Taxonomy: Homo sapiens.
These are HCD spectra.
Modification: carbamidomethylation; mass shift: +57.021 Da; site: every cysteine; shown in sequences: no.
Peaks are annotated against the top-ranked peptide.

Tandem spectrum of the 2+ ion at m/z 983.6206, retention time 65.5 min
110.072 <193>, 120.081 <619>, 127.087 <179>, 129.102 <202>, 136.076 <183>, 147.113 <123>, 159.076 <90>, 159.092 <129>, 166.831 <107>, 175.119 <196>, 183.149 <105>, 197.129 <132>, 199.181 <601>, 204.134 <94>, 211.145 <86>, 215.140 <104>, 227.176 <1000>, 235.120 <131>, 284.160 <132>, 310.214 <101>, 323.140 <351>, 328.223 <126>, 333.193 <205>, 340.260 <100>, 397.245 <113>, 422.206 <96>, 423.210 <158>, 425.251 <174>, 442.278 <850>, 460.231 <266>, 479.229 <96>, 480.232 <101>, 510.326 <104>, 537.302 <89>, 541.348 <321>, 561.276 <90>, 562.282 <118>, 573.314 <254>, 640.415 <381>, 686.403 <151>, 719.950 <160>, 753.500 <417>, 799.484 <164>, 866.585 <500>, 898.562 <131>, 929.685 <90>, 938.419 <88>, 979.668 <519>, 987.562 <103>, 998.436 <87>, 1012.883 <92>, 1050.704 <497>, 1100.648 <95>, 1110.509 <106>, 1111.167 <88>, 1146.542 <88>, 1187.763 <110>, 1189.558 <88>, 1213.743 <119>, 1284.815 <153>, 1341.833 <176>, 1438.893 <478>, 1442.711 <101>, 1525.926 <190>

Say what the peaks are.
227.176,b2
442.278,y4
199.181,a2
979.668,y9
866.585,y8
1050.704,y10
1438.893,y14
753.500,y7
640.415,y6
541.348,y5
460.231,PGPHA internal
573.314,PGPHAL internal
175.119,y1
110.072,Imm-H
1525.926,y15
1341.833,y13
425.251,y4-NH3
719.950,y14^2+
1284.815,y12
197.129,VP internal
235.120,PH internal
328.223,LLT internal
1213.743,b12
1187.763,y11
183.149,PL-CO internal
215.140,LT internal
510.326,b5-H2O
987.562,b10
310.214,VPL internal
340.260,b3
1100.648,b11
211.145,PL internal

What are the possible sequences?
* ILLTSPGPHALLLVVPLGR (almost certain)